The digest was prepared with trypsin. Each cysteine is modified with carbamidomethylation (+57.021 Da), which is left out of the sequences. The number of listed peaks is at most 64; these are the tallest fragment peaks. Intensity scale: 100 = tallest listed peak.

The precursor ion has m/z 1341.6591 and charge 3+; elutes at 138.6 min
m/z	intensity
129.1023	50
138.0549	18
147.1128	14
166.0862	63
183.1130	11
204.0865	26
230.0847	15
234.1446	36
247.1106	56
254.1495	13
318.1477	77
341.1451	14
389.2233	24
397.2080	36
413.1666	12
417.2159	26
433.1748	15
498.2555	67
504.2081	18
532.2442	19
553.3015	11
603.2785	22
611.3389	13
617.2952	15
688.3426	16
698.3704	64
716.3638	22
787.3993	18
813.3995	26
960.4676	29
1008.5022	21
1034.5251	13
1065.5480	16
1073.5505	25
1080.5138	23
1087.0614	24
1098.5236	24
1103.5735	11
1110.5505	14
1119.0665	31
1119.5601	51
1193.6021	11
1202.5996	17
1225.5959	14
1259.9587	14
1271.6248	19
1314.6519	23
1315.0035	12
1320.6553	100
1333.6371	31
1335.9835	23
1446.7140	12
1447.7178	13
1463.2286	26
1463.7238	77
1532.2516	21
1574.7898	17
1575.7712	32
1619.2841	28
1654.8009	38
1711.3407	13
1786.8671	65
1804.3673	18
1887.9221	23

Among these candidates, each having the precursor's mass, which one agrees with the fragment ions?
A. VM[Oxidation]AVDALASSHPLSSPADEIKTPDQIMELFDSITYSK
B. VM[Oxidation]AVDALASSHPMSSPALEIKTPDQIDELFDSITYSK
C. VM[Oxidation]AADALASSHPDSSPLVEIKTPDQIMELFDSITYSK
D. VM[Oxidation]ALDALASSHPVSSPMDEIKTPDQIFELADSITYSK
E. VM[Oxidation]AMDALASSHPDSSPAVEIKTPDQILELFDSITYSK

Answer: A

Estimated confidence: 99%
Ions assigned: 147.1128 y1 | 234.1446 y2 | 397.2080 y3 | 498.2555 y4 | 611.3389 y5 | 698.3704 y6 | 813.3995 y7 | 960.4676 y8 | 1073.5505 y9 | 1202.5996 y10 | 1333.6371 y11 | 1446.7140 y12 | 1574.7898 y13 | 1786.8671 y15 | 1008.5022 y17^2 | 1314.6519 y23^2 | 1463.2286 y26^2 | 247.1106 b2 | 318.1477 b3 | 417.2159 b4 | 532.2442 b5 | 603.2785 b6 | 716.3638 b7 | 787.3993 b8 | 1098.5236 b11 | 1119.0665 b22^2 | 1532.2516 b29^2 | 129.1023 y1-18 | 183.1130 b2-64 | 254.1495 b3-64 | 1034.5251 b11-64 | 1080.5138 b11-18 | 1110.5505 b22-17^2 | 1654.8009 b31-17^2 | 389.2233 a4 | 1335.9835 parent-17^3 | 341.1451 int PDQ | 413.1666 int PADE | 433.1748 int M[Oxidation]AVD | 553.3015 int PLSSPA | 1119.5601 b22^2 13C | 1447.7178 y12 13C | 1463.7238 y26^2 13C